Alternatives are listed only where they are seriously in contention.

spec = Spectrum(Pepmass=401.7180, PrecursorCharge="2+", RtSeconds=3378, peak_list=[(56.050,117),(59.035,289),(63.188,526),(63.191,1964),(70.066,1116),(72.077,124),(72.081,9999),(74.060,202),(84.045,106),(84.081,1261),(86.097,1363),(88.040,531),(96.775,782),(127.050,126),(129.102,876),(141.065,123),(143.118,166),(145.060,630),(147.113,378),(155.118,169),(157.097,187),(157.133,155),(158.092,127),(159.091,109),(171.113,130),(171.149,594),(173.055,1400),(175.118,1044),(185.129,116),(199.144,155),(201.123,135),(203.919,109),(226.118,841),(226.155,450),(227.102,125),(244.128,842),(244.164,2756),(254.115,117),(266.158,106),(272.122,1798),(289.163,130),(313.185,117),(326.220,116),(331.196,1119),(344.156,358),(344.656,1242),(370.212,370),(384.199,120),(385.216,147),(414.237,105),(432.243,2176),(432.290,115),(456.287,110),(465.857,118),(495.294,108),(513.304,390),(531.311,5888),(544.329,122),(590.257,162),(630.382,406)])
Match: DGVVTSPK
Conf.: confident, 99%
Other candidates: none
Calculated monoisotopic mass: 801.4232 Da
Precursor error: -2.2 ppm
Matched intensity: 74%
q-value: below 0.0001
Observed mass: 801.421 Da
Order not fixed by the main ion series: D1-G2
Fragment annotation:
147.113,y1
244.164,y2
331.196,y3
432.243,y4
531.311,y5
266.158,y5^2
630.382,y6
173.055,b2
272.122,b3
129.102,y1-18
226.155,y2-18
313.185,y3-18
414.237,y4-18
513.304,y5-18
254.115,b3-18
88.040,a1
145.060,a2
244.128,a3
157.097,internal-GV
171.149,internal-VV-28
199.144,internal-VV
201.123,internal-VT
70.066,immonium P
72.081,immonium V
74.060,immonium T
84.081,immonium K-17

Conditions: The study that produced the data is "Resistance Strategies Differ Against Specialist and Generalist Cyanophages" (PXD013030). Sample details: organism: Synechococcus; treatment: cyanophage infection. Digest: trypsin. Fragmentation was carried out by HCD, with Q Exactive as the instrument.